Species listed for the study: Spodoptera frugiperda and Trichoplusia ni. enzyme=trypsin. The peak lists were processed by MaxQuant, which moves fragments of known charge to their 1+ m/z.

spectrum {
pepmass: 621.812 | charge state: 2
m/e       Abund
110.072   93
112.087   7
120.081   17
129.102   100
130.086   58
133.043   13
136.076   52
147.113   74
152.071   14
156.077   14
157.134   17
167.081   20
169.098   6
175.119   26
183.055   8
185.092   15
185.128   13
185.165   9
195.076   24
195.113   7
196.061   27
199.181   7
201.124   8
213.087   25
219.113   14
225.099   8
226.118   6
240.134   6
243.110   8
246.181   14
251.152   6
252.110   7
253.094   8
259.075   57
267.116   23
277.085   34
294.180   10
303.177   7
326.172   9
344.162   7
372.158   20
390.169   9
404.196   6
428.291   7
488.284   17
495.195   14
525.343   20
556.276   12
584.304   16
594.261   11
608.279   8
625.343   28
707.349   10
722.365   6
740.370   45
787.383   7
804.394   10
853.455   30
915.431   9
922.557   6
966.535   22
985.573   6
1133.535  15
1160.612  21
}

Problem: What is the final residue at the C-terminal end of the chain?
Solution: K, that is, lysine.

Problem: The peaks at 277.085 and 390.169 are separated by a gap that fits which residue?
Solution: gap=113.084; residue=leucine or isoleucine (L/I); residue mass=113.084

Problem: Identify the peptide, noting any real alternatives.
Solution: EM[Oxidation]LLDHNQVK, very strong, 99%

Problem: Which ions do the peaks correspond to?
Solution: [(147.113, "y1"), (246.181, "y2"), (488.284, "y4"), (625.343, "y5"), (740.370, "y6"), (853.455, "y7"), (966.535, "y8"), (277.085, "b2"), (390.169, "b3"), (129.102, "y1-18"), (130.086, "y1-17"), (722.365, "y6-18"), (213.087, "b2-64"), (259.075, "b2-18"), (326.172, "b3-64"), (372.158, "b3-18"), (225.099, "internal DH-28"), (243.110, "internal NQ"), (252.110, "internal HN"), (253.094, "internal DH"), (495.195, "internal DHNQ"), (110.072, "imm(H)")]

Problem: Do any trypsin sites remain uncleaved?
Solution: None were missed.

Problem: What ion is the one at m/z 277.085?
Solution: The peak at m/z 277.085 is assigned to b2, which represents the first 2 residues (EM), charge 1+.

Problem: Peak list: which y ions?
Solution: y1, y2, y4, y5, y6, y7 and y8.